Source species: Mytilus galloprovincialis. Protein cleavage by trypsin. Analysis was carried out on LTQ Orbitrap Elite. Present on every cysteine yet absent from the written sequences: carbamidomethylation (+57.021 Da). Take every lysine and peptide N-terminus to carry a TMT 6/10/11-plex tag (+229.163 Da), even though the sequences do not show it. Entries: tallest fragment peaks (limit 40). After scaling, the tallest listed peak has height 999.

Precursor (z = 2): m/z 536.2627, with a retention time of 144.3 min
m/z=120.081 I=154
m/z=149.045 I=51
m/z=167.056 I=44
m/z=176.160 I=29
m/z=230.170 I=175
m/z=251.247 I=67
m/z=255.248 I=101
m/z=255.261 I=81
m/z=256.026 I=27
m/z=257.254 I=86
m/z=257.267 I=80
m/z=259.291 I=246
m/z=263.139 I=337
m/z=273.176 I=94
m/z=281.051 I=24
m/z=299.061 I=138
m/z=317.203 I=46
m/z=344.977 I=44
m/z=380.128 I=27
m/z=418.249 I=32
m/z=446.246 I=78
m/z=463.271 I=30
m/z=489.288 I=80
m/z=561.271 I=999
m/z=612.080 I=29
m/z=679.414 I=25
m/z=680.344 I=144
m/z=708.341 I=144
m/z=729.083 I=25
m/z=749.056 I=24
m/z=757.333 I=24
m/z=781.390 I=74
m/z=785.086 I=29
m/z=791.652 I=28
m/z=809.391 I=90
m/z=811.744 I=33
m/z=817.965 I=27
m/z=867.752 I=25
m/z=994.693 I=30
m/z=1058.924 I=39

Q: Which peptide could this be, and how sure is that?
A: SEDFTPF - 90%

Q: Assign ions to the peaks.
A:
y2 263.14
b1 317.20
b2 446.25
b3 561.27
b4 708.34
b5 809.39
a2 418.25
a4 680.34
a5 781.39
imm. F 120.08
cleaved tag 230.17

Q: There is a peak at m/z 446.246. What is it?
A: The identity of the m/z 446.246 peak is b2: the first 2 residues (SE), charge 1+.

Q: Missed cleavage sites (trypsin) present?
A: Missed sites: 0.